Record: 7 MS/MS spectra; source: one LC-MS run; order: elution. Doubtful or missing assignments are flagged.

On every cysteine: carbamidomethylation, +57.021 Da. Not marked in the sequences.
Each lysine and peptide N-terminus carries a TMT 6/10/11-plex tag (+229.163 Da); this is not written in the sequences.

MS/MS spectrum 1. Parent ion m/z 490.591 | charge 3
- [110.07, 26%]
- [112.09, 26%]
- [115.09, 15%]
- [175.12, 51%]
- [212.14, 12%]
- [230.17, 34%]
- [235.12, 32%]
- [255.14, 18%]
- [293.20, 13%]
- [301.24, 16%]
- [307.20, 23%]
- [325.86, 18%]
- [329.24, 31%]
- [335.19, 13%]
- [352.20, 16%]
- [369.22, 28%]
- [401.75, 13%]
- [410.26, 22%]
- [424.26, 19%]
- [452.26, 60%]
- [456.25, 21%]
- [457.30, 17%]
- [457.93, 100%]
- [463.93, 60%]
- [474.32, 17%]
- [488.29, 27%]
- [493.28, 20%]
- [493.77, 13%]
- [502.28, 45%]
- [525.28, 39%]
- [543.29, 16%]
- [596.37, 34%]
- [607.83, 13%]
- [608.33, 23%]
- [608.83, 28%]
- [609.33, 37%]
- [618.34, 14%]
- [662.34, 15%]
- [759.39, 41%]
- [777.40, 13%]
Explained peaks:
mz,ion
175.12,y1 +R
369.22,y3 +PP
456.25,y4 +S
329.24,b1 +V
457.30,b2 +Q
307.20,b3++ +R
424.26,b5++ +PH
255.14,y2-NH3
352.20,y3-NH3
525.28,y5-H3PO4
662.34,y6-H3PO4
759.39,y7-H3PO4
596.37,b3-NH3
502.28,b7-H3PO4++
301.24,a1
457.93,parent-H3PO4+++
235.12,internal-PH
110.07,imm H
112.09,imm R-NH3
230.17,tag ion
Putative peptide: VQRPHS(ph)SPPR
How sure: 0.55
Lower-ranked matches: VQRPHSS(ph)PPR (0.45)

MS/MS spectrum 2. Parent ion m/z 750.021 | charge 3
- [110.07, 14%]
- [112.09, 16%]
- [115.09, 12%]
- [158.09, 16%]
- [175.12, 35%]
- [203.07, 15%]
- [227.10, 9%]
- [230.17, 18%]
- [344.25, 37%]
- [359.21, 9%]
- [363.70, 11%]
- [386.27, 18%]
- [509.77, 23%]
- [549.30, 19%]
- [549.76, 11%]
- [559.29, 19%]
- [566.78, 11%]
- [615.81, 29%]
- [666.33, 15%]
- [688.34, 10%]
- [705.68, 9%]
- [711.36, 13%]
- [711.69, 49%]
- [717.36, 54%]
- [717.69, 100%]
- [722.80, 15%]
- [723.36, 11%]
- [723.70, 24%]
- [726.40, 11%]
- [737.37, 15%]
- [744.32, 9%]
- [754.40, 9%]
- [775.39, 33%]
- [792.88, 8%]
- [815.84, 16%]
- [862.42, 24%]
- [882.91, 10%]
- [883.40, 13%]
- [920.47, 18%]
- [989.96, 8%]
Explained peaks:
mz,ion
175.12,y1 +R
549.30,y5
775.39,y7 +PE
862.42,y8 +S
509.77,y9++ +R
615.81,y11++ +PD
386.27,b1 +R
754.40,b4 +HCA
158.09,y1-NH3
882.91,y16-H3PO4++
666.33,b3-NH3
737.37,b4-NH3
920.47,b6-H3PO4
566.78,b8-H3PO4++
688.34,b10-H3PO4++
726.40,a4
717.36,parent-H3PO4+++
227.10,internal-PE
110.07,imm H
112.09,imm R-NH3
230.17,tag ion
717.69,parent-H3PO4+++ isotope
883.40,y16-H3PO4++ isotope
Putative peptide: RHCAPS(ph)PDRSPELSSSR
How sure: 0.99
Modified residues: phosphorylation on S6; Calculated monoisotopic mass: 2247.0419 Da; Share of listed intensity explained: 65%; Order not fixed by the main ion series: H2-A4, P5-S6, P7-D8, P11-E12, L13-S16

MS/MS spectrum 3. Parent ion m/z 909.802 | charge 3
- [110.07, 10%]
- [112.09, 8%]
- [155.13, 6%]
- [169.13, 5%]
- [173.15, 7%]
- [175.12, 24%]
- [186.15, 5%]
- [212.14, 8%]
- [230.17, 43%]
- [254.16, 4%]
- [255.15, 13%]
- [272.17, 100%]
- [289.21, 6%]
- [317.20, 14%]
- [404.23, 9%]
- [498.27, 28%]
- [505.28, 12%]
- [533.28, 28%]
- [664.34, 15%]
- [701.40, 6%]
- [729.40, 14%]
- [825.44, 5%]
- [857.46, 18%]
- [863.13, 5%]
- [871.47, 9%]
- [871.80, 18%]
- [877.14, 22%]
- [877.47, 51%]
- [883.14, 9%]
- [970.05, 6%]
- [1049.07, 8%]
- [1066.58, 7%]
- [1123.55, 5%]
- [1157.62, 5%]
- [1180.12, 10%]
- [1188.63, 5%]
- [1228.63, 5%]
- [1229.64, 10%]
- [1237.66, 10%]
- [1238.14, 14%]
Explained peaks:
mz,ion
175.12,y1 +R
272.17,y2 +P
498.27,y4 +PE
317.20,b1 +S
404.23,b2 +S
533.28,b3 +E
729.40,b5 +PV
857.46,b6 +Q
1123.55,b8 +HE
254.16,y2-H2O
255.15,y2-NH3
664.34,y6-H3PO4
1049.07,y16-H3PO4++
1066.58,b15-H3PO4++
289.21,a1
505.28,a3
701.40,a5
877.14,parent-H3PO4+++
110.07,imm H
112.09,imm R-NH3
230.17,tag ion
877.47,parent-H3PO4+++ isotope
Putative peptide: SSEPVQHEESIRKPS(ph)PEPR
How sure: 0.95
Modified residues: phosphorylation on S15; Calculated monoisotopic mass: 2726.3795 Da; Share of listed intensity explained: 76%; Order not fixed by the main ion series: P4-V5, H7-E8, E9-S15, P16-E17

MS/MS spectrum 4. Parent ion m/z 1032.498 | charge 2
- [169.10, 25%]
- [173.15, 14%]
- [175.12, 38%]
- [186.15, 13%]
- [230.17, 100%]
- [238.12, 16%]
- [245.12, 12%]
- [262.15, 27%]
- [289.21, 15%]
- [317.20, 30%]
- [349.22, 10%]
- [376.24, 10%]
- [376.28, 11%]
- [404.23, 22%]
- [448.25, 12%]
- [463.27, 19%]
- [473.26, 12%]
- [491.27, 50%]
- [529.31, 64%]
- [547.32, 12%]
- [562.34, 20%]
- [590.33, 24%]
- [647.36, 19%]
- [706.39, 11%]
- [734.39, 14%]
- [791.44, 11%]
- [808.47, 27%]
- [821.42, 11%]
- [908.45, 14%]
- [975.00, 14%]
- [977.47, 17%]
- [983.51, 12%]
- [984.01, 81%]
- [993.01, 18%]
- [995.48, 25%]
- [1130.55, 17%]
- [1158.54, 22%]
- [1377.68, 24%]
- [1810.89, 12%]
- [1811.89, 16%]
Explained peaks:
mz,ion
175.12,y1 +R
262.15,y2 +S
529.31,y5 +PAV
317.20,b1 +S
404.23,b2 +S
491.27,b3 +S
590.33,b4 +V
647.36,b5 +G
734.39,b6 +S
821.42,b7 +S
908.45,b8 +S
995.48,b9 +S
1158.54,b10 +Y
245.12,y2-NH3
808.47,y8-H3PO4
473.26,b3-H2O
977.47,b9-H2O
289.21,a1
376.24,a2
463.27,a3
562.34,a4
706.39,a6
1130.55,a10
983.51,parent-H3PO4++
169.10,internal-PA
230.17,tag ion
Putative peptide: SSSVGSSSSYPIS(ph)PAVSR
How sure: 0.99
Modified residues: phosphorylation on S13; Calculated monoisotopic mass: 2062.9775 Da; Share of listed intensity explained: 71%; Order not fixed by the main ion series: P11-S13, P14-V16

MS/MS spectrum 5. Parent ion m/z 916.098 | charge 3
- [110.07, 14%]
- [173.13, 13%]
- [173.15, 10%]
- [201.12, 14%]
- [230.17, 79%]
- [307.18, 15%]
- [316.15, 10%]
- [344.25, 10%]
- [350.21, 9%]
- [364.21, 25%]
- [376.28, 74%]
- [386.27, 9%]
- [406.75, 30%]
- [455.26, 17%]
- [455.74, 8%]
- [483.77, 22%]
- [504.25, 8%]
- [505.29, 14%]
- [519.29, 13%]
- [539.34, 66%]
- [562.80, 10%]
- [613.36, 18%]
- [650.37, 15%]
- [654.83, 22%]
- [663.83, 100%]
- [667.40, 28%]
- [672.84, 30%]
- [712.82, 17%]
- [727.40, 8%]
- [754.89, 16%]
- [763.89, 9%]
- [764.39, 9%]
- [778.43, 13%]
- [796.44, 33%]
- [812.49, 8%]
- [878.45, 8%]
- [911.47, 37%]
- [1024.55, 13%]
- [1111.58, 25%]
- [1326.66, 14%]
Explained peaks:
mz,ion
376.28,y1 +K
539.34,y2 +Y
667.40,y3 +Q
796.44,y4 +E
911.47,y5 +D
1024.55,y6 +L
1111.58,y7 +S
386.27,b1 +R
650.37,y3-NH3
778.43,y4-H2O
613.36,b4-H3PO4
307.18,b4-H3PO4++
727.40,b5-H3PO4
364.21,b5-H3PO4++
504.25,b7-H3PO4++
712.82,b12-H3PO4++
173.13,internal-IS-CO
201.12,internal-IS
316.15,internal-SDI
230.17,tag ion
Putative peptide: RTGS(ph)NIS(ph)GASSDISLDEQYK
How sure: 0.70
Lower-ranked matches: RT(ph)GSNIS(ph)GASSDISLDEQYK (0.20)

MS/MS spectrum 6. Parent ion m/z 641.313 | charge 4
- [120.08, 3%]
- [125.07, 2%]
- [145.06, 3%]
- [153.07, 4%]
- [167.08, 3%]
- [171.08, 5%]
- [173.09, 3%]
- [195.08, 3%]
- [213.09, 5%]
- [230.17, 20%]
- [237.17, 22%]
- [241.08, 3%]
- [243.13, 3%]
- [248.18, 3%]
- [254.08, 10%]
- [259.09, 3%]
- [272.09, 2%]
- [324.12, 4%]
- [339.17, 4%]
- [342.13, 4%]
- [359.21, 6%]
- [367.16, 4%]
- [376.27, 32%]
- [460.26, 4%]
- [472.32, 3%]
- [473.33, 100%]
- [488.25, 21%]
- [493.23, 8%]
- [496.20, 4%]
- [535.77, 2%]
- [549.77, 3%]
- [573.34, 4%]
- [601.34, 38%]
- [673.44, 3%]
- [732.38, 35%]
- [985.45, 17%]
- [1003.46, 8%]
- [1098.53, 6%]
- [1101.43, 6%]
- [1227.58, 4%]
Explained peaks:
mz,ion
376.27,y1 +K
473.33,y2 +P
237.17,y2++
673.44,y4 +SI
359.21,b1 +E
488.25,b2 +E
601.34,b3 +L
732.38,b4 +M
1101.43,b7 +S(ph)SD
1003.46,b7-H3PO4
460.26,a2
573.34,a3
145.06,internal-GS
173.09,internal-TA
241.08,internal-EE-H2O
243.13,internal-EL
259.09,internal-EE
230.17,tag ion
Putative peptide: EELMS(ph)SDLEETAGSTSIPK
How sure: 0.45
Lower-ranked matches: EELMSS(ph)DLEETAGSTSIPK (0.40); something else (0.15)

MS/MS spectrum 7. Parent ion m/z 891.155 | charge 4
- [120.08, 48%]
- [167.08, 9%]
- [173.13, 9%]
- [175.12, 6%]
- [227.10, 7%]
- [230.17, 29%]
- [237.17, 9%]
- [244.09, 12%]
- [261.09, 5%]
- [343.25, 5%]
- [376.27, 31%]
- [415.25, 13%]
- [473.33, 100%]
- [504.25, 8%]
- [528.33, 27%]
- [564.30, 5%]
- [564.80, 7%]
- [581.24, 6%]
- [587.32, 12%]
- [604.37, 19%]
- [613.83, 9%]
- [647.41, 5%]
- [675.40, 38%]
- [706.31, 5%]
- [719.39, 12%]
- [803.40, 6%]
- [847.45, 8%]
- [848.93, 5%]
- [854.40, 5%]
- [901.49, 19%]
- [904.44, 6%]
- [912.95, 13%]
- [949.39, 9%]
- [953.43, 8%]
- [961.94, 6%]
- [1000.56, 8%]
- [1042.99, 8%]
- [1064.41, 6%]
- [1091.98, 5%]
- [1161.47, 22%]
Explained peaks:
mz,ion
376.27,y1 +K
473.33,y2 +P
237.17,y2++
604.37,y3 +M
719.39,y4 +D
847.45,y5 +Q
343.25,b1 +L
587.32,b3 +ED
803.40,b5 +SE
564.30,b8-H3PO4++
613.83,b9-H3PO4++
961.94,b15-H3PO4++
1091.98,b17-H3PO4++
244.09,internal-QD
261.09,internal-EM
120.08,imm F
230.17,tag ion
Putative peptide: LEDSEVRS(ph)VAS(ph)NQSEMEFSSLQDMPK
How sure: 0.40
Lower-ranked matches: LEDSEVRS(ph)VASNQS(ph)EMEFSSLQDMPK (0.35); LEDS(ph)EVRSVAS(ph)NQSEMEFSSLQDMPK (0.05); something else (0.20)

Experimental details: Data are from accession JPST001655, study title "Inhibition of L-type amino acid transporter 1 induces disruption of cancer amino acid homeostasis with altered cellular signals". The analysed material came from Homo sapiens. Experimental condition: material: biliary tract cancer cells; strain: KKU-100; time: 15 min; extract: Fe(III)-IMAC phosphopeptide enrichment. The protease here was trypsin. The experiment used Q Exactive as its mass spectrometer.